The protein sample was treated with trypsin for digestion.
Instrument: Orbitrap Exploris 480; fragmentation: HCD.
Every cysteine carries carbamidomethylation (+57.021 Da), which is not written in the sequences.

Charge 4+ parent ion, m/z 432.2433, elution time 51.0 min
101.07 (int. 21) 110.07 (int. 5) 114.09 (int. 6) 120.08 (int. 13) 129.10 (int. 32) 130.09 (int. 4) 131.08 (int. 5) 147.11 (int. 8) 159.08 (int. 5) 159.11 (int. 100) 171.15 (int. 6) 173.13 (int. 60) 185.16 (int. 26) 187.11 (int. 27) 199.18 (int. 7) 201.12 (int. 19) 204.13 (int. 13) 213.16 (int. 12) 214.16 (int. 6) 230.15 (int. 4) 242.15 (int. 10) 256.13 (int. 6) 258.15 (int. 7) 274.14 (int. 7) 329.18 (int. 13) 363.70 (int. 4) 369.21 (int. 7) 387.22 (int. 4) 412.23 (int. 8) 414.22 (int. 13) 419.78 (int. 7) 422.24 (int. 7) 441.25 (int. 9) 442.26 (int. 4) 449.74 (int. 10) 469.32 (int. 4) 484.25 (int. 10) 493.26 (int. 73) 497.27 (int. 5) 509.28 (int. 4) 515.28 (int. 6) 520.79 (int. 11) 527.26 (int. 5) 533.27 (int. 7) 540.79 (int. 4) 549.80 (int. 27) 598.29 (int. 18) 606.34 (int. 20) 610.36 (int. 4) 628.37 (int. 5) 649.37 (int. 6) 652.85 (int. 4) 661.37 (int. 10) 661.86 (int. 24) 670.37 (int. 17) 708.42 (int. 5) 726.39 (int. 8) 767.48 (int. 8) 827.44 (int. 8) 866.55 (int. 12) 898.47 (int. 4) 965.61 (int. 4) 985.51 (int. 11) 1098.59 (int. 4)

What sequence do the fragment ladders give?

For precursor m/z 432.2433 and charge 4+: neutral mass 1724.944 Da.

y series, C-terminal residue first, counted from water plus a proton (19.018):
y1 147.11: +128.09 = K
y2 204.13: +57.02 = G
y4 412.23: +208.10 = a gap consistent with A + H
y5 527.26: +115.03 = D
y6 598.29: +71.03 = A
y7 726.39: +128.10 = K
y8 827.44: +101.05 = T
y9 898.47: +71.03 = A
y10 985.51: +87.04 = S
y11 1098.59: +113.08 = L/I
Gap from the last y ion to MH+: 627.36 = a gap (residues unknown)

Start at 1.007 (a proton) and follow the b series from the N-terminus:
b2 187.11: +186.10 = a gap consistent with S + V
b3 274.14: +87.03 = S
b4 387.22: +113.08 = L/I
b5 515.28: +128.06 = Q
b6 628.37: +113.09 = L/I

Together the steps give [186.10 Da]SLQLLSATKAD[208.10 Da]GK, with each open stretch written as its mass. Any L could be I.

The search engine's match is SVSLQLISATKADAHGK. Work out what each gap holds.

186.10 Da is SV, whose residues add up to 186.100.
208.10 Da is AH, whose residues add up to 208.096.
Whole peptide: calculated 1724.942 Da, measured 1724.944.

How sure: almost certain
Annotated peaks: imm Q (101.07) | imm H (110.07) | y1-H2O (129.10) | y1-NH3 (130.09) | y1 (147.11) | a2 (159.11) | SL-CO internal (173.13) | b2 (187.11) | SL internal (201.12) | y2 (204.13) | LQ-CO internal (214.16) | TK internal (230.15) | LQ internal (242.15) | b3-H2O (256.13) | b3 (274.14) | SLQ internal (329.18) | y7²⁺ (363.70) | b4-H2O (369.21) | b4 (387.22) | y4 (412.23) | y8²⁺ (414.22) | SLQL internal (442.26) | y9²⁺ (449.74) | y10-H2O²⁺ (484.25) | y10²⁺ (493.26) | b5-H2O (497.27) | b5 (515.28) | y5 (527.26) | y11-H2O²⁺ (540.79) | y11²⁺ (549.80) | y6 (598.29) | y12²⁺ (606.34) | b6-H2O (610.36) | b6 (628.37) | y13-H2O²⁺ (661.37) | y13-NH3²⁺ (661.86) | y13²⁺ (670.37) | y7 (726.39) | y8 (827.44) | y9 (898.47) | y10 (985.51) | y11 (1098.59)